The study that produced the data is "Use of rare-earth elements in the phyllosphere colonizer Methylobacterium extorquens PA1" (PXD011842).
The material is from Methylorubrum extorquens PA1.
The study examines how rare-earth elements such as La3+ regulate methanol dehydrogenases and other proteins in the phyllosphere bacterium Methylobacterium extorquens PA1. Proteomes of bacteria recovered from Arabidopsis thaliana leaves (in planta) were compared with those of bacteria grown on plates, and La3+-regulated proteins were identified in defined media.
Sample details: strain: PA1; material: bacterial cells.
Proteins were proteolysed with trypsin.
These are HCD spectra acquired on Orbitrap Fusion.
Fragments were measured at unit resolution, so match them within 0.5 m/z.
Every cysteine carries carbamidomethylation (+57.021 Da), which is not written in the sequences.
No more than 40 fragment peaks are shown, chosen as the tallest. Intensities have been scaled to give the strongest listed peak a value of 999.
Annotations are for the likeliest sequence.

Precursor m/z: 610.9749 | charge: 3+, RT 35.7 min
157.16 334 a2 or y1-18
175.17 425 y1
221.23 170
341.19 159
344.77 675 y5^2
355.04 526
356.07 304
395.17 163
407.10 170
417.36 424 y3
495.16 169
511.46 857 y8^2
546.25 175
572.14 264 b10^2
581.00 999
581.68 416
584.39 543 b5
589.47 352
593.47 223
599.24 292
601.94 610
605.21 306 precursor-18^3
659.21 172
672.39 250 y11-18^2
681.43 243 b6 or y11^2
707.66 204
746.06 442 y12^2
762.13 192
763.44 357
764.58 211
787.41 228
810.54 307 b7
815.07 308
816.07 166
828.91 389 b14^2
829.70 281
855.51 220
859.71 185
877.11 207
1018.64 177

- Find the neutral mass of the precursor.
  It is 1829.903 Da, since (m/z − 1.00728) × 3 gives that value.

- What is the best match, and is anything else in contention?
  AIRENPEAFDRDLER
Assignment confidence: 0.99

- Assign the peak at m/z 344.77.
  m/z 344.77, ion y5^2, the last 5 residues (RDLER), charge 2+.